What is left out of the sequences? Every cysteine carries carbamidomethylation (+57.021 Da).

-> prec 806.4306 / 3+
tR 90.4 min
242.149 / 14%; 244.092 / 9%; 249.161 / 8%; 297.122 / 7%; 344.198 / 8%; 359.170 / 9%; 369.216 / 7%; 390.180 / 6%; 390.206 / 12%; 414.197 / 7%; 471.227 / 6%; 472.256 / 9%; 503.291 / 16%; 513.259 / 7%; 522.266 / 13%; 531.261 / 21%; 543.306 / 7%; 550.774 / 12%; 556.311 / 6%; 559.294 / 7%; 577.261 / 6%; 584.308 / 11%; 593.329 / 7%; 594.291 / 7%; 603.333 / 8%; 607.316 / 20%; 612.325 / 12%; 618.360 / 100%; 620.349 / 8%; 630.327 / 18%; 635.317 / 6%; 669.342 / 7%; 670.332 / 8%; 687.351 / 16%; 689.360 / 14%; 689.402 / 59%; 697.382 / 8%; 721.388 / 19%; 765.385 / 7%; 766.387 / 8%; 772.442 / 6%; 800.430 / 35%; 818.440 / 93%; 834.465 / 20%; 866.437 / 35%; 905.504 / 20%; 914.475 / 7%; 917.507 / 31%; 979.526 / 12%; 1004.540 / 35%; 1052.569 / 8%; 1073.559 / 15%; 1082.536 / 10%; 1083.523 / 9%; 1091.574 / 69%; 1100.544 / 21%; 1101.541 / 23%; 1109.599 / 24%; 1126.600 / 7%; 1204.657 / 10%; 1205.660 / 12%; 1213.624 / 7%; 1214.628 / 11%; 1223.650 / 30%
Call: LQTGMVGINEGLISSVEAPFGGIK (0.99)
Formula: C107H177N27O34S
Theoretical neutral mass: 2416.2672 Da
Error: +1.1 ppm
Bond coverage: 14 of 23
Order not fixed by the main ion series: L1-Q2, T3-M5, E10-G11, P19-K24
Labelled peaks:
y6 618.36
y8 818.44
y11 1091.57
y7 689.40
y10 1004.54
b8 800.43
y9 917.51
b11+i 1101.54
b11 1100.54
b5 531.26
b6 630.33
b7 687.35
y11-H2O 1073.56
b2 242.15
y12+i 1205.66
b11-H2O 1082.54
y12 1204.66
int. NE 244.09
int. PFGG 359.17
int. PFGGI 472.26
b11-NH3 1083.52
b7-H2O 669.34
b12 1213.62
b9 914.48
int. GINE 414.20
a8 772.44

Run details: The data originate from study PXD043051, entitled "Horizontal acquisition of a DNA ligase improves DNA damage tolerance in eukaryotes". The sample was obtained from Adineta vaga. The sample: material: whole animal soluble protein extract. The digest was prepared with trypsin. Instrument for these spectra: timsTOF Pro.